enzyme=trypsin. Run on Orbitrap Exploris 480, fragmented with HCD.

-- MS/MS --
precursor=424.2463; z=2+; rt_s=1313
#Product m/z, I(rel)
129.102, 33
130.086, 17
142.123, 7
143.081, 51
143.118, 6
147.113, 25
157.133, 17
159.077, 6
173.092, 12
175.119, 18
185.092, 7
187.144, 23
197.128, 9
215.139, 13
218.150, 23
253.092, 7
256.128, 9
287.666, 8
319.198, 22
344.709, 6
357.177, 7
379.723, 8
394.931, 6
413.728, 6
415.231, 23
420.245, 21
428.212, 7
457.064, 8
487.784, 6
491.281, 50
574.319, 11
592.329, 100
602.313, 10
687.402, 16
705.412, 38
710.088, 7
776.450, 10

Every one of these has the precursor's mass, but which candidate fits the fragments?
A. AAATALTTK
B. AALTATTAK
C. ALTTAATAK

Answer: B (AALTATTAK). The b and y ions that match come to 4 for A, 9 for B and 4 for C.

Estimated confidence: 0.99
Assignments:
m/z 592.329: y6
m/z 143.081: b2
m/z 491.281: y5
m/z 705.412: y7
m/z 129.102: y1-18
m/z 147.113: y1
m/z 187.144: internal LT-28
m/z 218.150: y2
m/z 319.198: y3
m/z 420.245: y4
m/z 130.086: y1-17
m/z 687.402: y7-18
m/z 215.139: internal LT
m/z 173.092: internal TA
m/z 574.319: y6-18
m/z 776.450: y8
m/z 197.128: internal LT-18
m/z 379.723: y8-18^2+
m/z 287.666: y6-18^2+